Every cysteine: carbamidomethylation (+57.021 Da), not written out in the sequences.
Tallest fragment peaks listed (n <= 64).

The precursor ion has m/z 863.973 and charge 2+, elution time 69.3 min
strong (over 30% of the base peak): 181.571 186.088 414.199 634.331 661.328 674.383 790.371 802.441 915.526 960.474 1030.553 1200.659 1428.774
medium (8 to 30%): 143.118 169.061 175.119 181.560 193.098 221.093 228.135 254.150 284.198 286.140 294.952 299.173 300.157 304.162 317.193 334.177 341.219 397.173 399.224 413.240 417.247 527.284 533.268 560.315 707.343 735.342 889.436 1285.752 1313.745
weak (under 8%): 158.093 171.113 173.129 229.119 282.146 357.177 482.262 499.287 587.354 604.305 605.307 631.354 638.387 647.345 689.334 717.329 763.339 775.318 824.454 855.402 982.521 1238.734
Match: ANLDIK(ac)DIQSK(ac)IER
Probability correct: 90%
Modified residues: acetylation on K6 and acetylation on K11
Cleavages seen: 12 of 13
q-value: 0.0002
From protein: Octanoyltransferase, mitochondrial (LIP2, Q06005)
Location: 66-79
Species: Saccharomyces cerevisiae
Observed mass: 1725.931 Da
Fragment matches:
175.12	y1
304.16	y2
417.25	y3
587.35	y4
674.38	y5
802.44	y6
915.53	y7
1030.55	y8
1200.66	y9
1313.75	y10
1428.77	y11
186.09	b2
299.17	b3
414.20	b4
527.28	b5
169.06	b2-NH3
282.15	b3-NH3
397.17	b4-NH3
647.35	b11-NH3++
158.09	a2
499.29	a5
228.14	NL internal
229.12	LD internal
284.20	IK(ac) internal
286.14	K(ac)D internal
357.18	DIQ internal
399.22	DIK(ac) internal
413.24	K(ac)IE internal
143.12	immonium K(ac)

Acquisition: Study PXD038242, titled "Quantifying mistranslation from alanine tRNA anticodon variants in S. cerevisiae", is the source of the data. Sample origin: Saccharomyces cerevisiae. Sample details: material: cells; medium: medium lacking leucine and uracil. Cleaved with trypsin. Run on Orbitrap Eclipse, fragmented with HCD.